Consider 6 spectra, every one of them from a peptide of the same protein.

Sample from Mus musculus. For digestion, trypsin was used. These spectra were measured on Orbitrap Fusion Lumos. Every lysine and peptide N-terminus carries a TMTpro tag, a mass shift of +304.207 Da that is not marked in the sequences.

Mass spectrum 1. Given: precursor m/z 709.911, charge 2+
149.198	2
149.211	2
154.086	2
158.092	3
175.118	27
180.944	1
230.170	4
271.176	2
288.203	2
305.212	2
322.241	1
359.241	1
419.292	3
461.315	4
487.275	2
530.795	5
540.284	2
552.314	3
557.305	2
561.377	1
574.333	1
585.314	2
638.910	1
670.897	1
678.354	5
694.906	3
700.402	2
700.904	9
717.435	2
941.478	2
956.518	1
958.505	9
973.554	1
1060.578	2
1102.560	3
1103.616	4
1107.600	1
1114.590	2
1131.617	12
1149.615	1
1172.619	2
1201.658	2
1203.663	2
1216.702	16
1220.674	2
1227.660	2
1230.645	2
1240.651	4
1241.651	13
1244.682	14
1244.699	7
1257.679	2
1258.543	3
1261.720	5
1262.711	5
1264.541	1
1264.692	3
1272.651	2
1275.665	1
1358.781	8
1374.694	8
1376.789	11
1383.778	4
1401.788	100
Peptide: RQQQQSALR - 99%
Peak assignments: 175.118 -> y1 | 288.203 -> y2 | 359.241 -> y3 | 574.333 -> y5 | 958.505 -> y8 | 461.315 -> b1 | 717.435 -> b3 | 973.554 -> b5 | 487.275 -> b5++ | 1060.578 -> b6 | 530.795 -> b6++ | 1131.617 -> b7 | 1244.699 -> b8 | 158.092 -> y1-NH3 | 271.176 -> y2-NH3 | 557.305 -> y5-NH3 | 941.478 -> y8-NH3 | 700.402 -> b3-NH3 | 956.518 -> b5-NH3 | 1114.590 -> b7-NH3 | 1227.660 -> b8-NH3 | 561.377 -> a2 | 1103.616 -> a7 | 1216.702 -> a8 | 700.904 -> prec-H2O++ | 305.212 -> cleaved tag

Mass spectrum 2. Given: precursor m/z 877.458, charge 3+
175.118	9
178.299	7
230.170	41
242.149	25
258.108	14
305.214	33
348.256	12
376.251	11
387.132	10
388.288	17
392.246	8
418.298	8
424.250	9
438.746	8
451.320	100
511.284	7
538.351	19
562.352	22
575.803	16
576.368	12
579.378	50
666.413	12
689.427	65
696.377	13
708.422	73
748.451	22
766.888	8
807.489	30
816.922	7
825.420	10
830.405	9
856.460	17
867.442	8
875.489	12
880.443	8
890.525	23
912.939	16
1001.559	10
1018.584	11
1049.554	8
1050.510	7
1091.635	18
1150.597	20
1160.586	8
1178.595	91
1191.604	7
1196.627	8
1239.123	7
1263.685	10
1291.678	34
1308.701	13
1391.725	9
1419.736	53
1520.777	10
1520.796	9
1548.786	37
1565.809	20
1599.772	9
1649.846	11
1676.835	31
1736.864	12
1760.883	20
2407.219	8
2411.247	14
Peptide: RLDGESSELQEQM[+15.9949]VEQK - 99%
Peak assignments: 451.320 -> y1 | 579.378 -> y2 | 708.422 -> y3 | 807.489 -> y4 | 689.427 -> b3 | 875.489 -> b5 | 1049.554 -> b7 | 1178.595 -> b8 | 1291.678 -> b9 | 1419.736 -> b10 | 1548.786 -> b11 | 1676.835 -> b12 | 562.352 -> y2-NH3 | 890.525 -> y5-CH4SO | 1018.584 -> y6-CH4SO | 1160.586 -> b8-H2O | 830.405 -> b12-NH3++ | 1150.597 -> a8 | 1263.685 -> a9 | 1520.777 -> a11 | 242.149 -> internal-LQ | 258.108 -> internal-QE | 305.214 -> cleaved tag

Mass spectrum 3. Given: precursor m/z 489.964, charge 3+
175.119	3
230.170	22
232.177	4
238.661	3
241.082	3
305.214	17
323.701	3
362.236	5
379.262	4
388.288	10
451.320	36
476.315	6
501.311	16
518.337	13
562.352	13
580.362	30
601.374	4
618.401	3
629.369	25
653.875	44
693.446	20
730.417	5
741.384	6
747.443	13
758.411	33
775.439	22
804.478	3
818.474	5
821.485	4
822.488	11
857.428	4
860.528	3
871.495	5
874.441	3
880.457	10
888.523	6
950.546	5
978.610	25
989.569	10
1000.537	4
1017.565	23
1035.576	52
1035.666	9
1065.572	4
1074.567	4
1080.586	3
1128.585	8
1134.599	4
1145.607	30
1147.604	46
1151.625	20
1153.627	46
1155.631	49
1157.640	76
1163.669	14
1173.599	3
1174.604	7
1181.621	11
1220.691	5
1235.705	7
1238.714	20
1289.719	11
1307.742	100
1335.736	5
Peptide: GRQELEK - 99%
Peak assignments: 451.320 -> y1 | 580.362 -> y2 | 693.446 -> y3 | 822.488 -> y4 | 950.546 -> y5 | 362.236 -> b1 | 518.337 -> b2 | 323.701 -> b3++ | 775.439 -> b4 | 888.523 -> b5 | 1017.565 -> b6 | 562.352 -> y2-H2O | 804.478 -> y4-H2O | 501.311 -> b2-NH3 | 629.369 -> b3-NH3 | 758.411 -> b4-NH3 | 871.495 -> b5-NH3 | 1000.537 -> b6-NH3 | 618.401 -> a3 | 747.443 -> a4 | 860.528 -> a5 | 989.569 -> a6 | 305.214 -> cleaved tag

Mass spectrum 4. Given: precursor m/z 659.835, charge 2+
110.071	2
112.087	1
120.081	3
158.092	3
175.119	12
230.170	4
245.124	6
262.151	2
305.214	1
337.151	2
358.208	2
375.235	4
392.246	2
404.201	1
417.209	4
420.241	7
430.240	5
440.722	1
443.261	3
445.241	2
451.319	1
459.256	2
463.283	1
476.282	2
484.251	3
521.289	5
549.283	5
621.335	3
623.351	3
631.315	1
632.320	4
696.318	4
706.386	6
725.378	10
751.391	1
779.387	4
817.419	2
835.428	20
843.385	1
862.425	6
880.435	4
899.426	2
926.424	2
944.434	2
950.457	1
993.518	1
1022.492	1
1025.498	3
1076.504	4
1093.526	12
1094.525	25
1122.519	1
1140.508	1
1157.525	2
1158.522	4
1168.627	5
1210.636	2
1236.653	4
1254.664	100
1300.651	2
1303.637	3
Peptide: DEM[+15.9949]FTLSR - 99%
Peak assignments: 175.119 -> y1 | 262.151 -> y2 | 375.235 -> y3 | 476.282 -> y4 | 623.351 -> y5 | 899.426 -> y7 | 420.241 -> b1 | 549.283 -> b2 | 696.318 -> b3 | 843.385 -> b4 | 944.434 -> b5 | 158.092 -> y1-NH3 | 245.124 -> y2-NH3 | 358.208 -> y3-NH3 | 459.256 -> y4-NH3 | 706.386 -> y6-CH4SO | 835.428 -> y7-CH4SO | 632.320 -> b3-CH4SO | 779.387 -> b4-CH4SO | 880.435 -> b5-CH4SO | 926.424 -> b5-H2O | 993.518 -> b6-CH4SO | 392.246 -> a1 | 521.289 -> a2 | 112.087 -> R-NH3 immonium | 120.081 -> F immonium | 305.214 -> cleaved tag

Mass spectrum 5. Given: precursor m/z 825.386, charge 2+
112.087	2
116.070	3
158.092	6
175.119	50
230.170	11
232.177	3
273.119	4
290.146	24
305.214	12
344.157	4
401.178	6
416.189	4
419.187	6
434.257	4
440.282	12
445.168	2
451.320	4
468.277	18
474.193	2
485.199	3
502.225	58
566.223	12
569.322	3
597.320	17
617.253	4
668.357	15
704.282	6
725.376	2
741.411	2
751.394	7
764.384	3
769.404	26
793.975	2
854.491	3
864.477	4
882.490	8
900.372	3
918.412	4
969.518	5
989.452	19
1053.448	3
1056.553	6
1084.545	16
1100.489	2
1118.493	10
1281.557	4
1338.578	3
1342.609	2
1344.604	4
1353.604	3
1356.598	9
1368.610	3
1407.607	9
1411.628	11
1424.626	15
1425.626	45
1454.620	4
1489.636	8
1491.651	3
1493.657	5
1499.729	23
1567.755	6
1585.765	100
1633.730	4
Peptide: YEATISDM[+15.9949]EDR - 99%
Peak assignments: 175.119 -> y1 | 290.146 -> y2 | 419.187 -> y3 | 566.223 -> y4 | 1053.448 -> y9 | 468.277 -> b1 | 597.320 -> b2 | 668.357 -> b3 | 769.404 -> b4 | 882.490 -> b5 | 969.518 -> b6 | 1084.545 -> b7 | 158.092 -> y1-NH3 | 273.119 -> y2-NH3 | 401.178 -> y3-H2O | 502.225 -> y4-CH4SO | 617.253 -> y5-CH4SO | 704.282 -> y6-CH4SO | 918.412 -> y8-CH4SO | 989.452 -> y9-CH4SO | 1118.493 -> y10-CH4SO | 751.394 -> b4-H2O | 864.477 -> b5-H2O | 1342.609 -> b9-H2O | 440.282 -> a1 | 569.322 -> a2 | 741.411 -> a4 | 854.491 -> a5 | 1056.553 -> a7 | 112.087 -> R-NH3 immonium | 305.214 -> cleaved tag

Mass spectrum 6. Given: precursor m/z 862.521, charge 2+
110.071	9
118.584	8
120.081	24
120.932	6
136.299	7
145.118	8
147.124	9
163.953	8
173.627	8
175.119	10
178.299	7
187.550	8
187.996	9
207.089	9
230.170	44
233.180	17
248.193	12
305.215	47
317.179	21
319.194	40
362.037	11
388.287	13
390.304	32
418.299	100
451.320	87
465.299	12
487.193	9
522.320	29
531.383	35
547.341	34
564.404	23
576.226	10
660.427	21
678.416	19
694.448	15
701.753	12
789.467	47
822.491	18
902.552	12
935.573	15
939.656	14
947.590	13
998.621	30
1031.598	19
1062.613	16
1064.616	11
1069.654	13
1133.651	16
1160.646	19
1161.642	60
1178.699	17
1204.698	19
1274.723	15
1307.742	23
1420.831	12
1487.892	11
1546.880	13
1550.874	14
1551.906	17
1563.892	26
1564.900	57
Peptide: LELELEELK - 99%
Peak assignments: 451.320 -> y1 | 564.404 -> y2 | 822.491 -> y4 | 935.573 -> y5 | 1064.616 -> y6 | 418.299 -> b1 | 547.341 -> b2 | 660.427 -> b3 | 789.467 -> b4 | 902.552 -> b5 | 1031.598 -> b6 | 1160.646 -> b7 | 390.304 -> a1 | 305.215 -> cleaved tag

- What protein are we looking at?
  Myosin-14 (Myh14, Q6URW6).